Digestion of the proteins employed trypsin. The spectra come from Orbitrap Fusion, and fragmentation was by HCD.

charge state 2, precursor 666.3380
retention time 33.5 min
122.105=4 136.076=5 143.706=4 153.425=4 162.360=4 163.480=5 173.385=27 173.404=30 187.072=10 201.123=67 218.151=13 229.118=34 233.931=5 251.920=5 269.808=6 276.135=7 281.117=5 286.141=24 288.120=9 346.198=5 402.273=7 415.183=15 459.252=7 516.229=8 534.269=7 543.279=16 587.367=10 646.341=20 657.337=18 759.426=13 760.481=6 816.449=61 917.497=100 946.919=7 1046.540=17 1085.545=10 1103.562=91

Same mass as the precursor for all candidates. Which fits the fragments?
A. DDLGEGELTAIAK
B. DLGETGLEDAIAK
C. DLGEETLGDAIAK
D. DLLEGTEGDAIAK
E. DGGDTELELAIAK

Option: B; peptide: DLGETGLEDAIAK.

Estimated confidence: high
Annotation:
y2 218.151
y4 402.273
y6 646.341
y7 759.426
y8 816.449
y9 917.497
y9(2+) 459.252
y10 1046.540
y11 1103.562
b2 229.118
b3 286.141
b4 415.183
b5 516.229
y11-18 1085.545
y11-18(2+) 543.279
a2 201.123
precursor-18(2+) 657.337
GE internal 187.072
GET internal 288.120